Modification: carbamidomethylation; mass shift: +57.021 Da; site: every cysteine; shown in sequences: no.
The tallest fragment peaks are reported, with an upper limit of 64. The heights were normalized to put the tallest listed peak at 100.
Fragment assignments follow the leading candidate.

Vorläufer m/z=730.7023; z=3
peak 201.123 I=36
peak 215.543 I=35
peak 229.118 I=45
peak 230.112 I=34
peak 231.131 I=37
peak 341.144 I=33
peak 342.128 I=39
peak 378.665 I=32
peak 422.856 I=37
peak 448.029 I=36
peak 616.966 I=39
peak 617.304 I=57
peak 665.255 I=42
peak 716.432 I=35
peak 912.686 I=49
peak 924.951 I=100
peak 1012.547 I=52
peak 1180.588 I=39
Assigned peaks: 1180.588 -> y9, 924.951 -> y15++, 616.966 -> y15+++, 229.118 -> b2 +ID, 201.123 -> a2, 342.128 -> internal PDE, 617.304 -> y15+++ iso1
Best candidate: IDLPDEVDLNTQYEKELR - 60%
Observed mass: 2189.085 Da

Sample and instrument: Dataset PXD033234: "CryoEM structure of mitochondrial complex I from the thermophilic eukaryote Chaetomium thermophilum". Organism of origin: Thermochaetoides thermophila. The sample: material: purified mitochondrial complex I. Cleavage enzyme: trypsin. Acquisition: HCD on Orbitrap Fusion Lumos.